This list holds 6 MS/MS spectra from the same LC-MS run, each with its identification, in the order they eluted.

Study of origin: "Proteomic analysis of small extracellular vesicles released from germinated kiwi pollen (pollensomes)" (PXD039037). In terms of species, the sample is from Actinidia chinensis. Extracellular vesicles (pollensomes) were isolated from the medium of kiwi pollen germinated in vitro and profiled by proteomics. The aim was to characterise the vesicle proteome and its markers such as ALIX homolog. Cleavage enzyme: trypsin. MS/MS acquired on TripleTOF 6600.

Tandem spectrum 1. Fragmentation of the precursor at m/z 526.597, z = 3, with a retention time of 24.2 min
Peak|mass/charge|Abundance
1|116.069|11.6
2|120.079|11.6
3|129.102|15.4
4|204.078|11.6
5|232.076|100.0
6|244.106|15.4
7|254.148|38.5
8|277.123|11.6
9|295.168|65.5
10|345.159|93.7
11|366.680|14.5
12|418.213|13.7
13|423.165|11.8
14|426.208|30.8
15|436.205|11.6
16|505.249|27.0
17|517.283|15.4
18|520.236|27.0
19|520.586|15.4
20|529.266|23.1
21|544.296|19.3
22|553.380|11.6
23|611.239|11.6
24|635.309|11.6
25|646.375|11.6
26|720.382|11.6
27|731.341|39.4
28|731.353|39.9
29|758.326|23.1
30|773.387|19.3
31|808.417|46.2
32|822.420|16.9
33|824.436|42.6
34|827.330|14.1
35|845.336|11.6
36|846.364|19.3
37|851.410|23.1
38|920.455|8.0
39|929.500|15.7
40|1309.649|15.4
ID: KNMAVTQFEPADAR, strong
Theoretical neutral mass: 1576.7668 Da
Fragment ions:
529.27: y5
544.30: b5
773.39: b7
520.59: p-H2O+++
120.08: imm. F
920.46: b8

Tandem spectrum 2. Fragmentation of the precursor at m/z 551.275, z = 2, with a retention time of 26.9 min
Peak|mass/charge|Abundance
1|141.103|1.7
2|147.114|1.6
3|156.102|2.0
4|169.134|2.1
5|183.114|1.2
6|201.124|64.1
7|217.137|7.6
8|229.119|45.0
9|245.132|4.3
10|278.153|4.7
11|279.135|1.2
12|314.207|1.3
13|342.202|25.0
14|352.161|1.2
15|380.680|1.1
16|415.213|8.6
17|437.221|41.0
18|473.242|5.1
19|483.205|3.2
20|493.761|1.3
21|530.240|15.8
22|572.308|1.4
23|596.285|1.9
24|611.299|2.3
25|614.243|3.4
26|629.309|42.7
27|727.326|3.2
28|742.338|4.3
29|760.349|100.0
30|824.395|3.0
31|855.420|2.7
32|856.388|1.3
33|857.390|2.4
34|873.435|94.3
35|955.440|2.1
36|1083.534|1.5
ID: DIIMVDHMK, very strong
Theoretical neutral mass: 1100.5358 Da
Fragment ions:
760.35: y6
873.44: y7
201.12: a2
229.12: b2
629.31: y5
437.22: y7++
342.20: b3
530.24: y4
415.21: y3
217.14: int. IM-CO
473.24: b4
278.15: y2
742.34: y6-H2O
245.13: int. IM
483.21: int. MVDH
824.40: b7
855.42: y7-H2O
611.30: y5-H2O
955.44: b8
147.11: y1
572.31: b5
493.76: y8++
314.21: a3
352.16: int. VDH
380.68: y6++

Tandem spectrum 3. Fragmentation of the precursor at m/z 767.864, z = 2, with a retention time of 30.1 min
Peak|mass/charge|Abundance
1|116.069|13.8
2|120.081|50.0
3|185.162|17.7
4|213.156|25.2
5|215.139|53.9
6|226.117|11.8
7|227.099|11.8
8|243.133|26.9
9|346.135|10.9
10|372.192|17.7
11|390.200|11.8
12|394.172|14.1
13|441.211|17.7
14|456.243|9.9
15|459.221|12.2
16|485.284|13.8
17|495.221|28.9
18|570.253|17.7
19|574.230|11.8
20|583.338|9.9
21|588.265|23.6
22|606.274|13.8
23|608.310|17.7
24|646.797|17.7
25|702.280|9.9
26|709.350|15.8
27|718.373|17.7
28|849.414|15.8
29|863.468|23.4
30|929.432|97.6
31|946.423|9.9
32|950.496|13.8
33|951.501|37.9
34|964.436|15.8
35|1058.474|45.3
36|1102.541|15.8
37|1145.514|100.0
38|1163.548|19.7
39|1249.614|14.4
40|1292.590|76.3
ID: EIFSEYGTITSC[Carbamidomethyl]K, strong
Theoretical neutral mass: 1533.7021 Da
Fragment ions:
1145.51: y10
929.43: y8
1292.59: y11
215.14: a2
120.08: imm. F
1058.47: y9
495.22: y4
243.13: b2
588.27: b5-H2O
372.19: b3-H2O
608.31: y5
646.80: y11++
709.35: y6
394.17: y3
606.27: b5
459.22: b4-H2O
390.20: b3

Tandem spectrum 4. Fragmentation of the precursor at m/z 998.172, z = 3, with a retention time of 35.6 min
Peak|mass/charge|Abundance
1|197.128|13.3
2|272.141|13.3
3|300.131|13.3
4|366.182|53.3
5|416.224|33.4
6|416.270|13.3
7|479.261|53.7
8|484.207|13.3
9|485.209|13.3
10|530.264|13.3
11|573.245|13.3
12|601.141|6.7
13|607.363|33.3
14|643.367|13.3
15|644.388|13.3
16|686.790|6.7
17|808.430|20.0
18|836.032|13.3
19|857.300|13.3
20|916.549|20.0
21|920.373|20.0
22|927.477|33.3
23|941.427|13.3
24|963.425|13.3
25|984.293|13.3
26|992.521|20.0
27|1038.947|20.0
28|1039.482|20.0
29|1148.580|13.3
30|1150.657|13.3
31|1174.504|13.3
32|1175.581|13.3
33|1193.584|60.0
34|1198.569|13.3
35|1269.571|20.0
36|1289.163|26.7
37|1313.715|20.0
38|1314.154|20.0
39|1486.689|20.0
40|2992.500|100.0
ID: EHVIKPVIPAQYMDDDTIFHLNPSGR, strong
Theoretical neutral mass: 2991.4913 Da
Fragment ions:
2992.50: p
1193.58: y21++
479.26: b4
366.18: b3
416.22: y4
607.36: b5
927.48: y8
1289.16: b22++
916.55: b8
1314.15: y23++
1486.69: y13
197.13: int. PV
530.26: y5
1175.58: b20++

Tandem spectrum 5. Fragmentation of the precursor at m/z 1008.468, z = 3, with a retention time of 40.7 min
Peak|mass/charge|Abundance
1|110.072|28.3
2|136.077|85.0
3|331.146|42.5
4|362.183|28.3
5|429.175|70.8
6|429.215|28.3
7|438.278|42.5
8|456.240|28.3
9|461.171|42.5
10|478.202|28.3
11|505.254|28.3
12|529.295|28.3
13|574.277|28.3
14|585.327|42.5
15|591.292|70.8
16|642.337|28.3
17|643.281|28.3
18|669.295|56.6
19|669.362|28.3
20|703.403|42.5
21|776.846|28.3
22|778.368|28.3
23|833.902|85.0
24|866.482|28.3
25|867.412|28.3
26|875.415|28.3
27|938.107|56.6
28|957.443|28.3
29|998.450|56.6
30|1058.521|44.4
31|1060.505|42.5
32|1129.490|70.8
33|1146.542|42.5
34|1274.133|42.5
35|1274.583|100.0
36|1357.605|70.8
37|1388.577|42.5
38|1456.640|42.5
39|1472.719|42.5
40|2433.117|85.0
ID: NPHEIPWGEAGAEYVVESTGFFTDKDK, strong
Theoretical neutral mass: 3022.3985 Da
Fragment ions:
1274.58: y11
136.08: imm. Y
2433.12: y22
591.29: b5
938.11: y25+++
1058.52: y9
331.15: b3-H2O
461.17: b4-NH3
1472.72: y13
110.07: imm. H
478.20: b4
505.25: y4
875.42: b16++

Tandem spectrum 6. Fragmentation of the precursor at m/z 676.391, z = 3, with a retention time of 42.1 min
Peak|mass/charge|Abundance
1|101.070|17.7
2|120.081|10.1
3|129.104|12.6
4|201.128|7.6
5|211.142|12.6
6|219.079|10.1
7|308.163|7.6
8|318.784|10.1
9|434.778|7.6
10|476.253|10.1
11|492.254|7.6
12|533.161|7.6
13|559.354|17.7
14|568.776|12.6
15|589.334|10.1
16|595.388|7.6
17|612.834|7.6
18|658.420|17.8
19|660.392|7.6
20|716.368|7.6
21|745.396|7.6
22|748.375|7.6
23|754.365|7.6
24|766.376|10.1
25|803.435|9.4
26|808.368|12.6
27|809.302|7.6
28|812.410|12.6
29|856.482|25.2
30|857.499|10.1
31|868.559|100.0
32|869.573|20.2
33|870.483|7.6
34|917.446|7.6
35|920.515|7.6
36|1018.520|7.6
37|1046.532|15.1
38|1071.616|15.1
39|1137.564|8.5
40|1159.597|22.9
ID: HGPLALVDENLPIVVIATR, strong
Theoretical neutral mass: 2026.1575 Da
Fragment ions:
868.56: y8
1159.60: b11
658.42: y6
559.35: y5
1046.53: b10
589.33: b6
476.25: b5
803.44: b8
434.78: y8++
1018.52: a10